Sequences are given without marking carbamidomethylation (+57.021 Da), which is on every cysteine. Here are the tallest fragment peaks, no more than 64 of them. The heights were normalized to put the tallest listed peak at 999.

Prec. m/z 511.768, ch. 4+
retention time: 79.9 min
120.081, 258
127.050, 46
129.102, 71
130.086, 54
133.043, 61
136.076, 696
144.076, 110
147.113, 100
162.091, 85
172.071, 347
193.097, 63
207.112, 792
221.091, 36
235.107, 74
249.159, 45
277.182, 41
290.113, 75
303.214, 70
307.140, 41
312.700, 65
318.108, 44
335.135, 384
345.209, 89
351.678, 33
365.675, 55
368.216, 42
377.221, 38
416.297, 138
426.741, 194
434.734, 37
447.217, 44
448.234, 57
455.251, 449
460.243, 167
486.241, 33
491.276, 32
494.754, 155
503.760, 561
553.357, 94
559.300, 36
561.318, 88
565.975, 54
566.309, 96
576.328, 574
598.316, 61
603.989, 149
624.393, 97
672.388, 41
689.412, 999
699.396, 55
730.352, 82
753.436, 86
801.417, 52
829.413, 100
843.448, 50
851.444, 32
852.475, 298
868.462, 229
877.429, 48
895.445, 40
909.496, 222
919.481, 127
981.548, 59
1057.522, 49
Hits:
* SFNWRICVIDEAHRLK	99%
Modified residues: only the fixed ones
Chemical formula: C91H142N28O24S
Calculated mass: 2043.0472 Da
Share of listed intensity explained: 28%
Cleavages seen: 9 of 15
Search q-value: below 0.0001
Protein match: Chromodomain-helicase-DNA-binding protein 7 (LOC113501251, A0A7E5WBN9)
Residues: 1692-1707
Protein's organism: Trichoplusia ni
Precursor neutral mass: 2043.043 Da
Order not shown by the fragments: S1-F2, W4-V8, R14-L15
Peak annotations: 120.081 (Imm-F), 129.102 (y1-H2O), 130.086 (y1-NH3), 133.043 (Imm-C(cam)), 147.113 (y1), 207.112 (a2), 235.107 (b2), 277.182 (y4++), 312.700 (y5++), 368.216 (y6-H2O++), 377.221 (y6++), 416.297 (y3), 434.734 (y7++), 491.276 (y8++), 553.357 (y4), 565.975 (y13+++), 566.309 (y13+++ iso1), 603.989 (y14+++), 624.393 (y5), 753.436 (y6), 851.444 (y7-NH3), 868.462 (y7), 981.548 (y8)

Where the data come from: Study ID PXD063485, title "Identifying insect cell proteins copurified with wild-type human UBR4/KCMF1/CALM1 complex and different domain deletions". The sample was sourced from Trichoplusia ni. Sample details: strain: High Five cells; material: purified recombinant human UBR4/KCMF1/CALM1 complex with copurified insect proteins; extract: HisTrap affinity and size-exclusion purification. Enzyme: trypsin. Spectra were acquired by HCD fragmentation; the instrument was Orbitrap Exploris 480.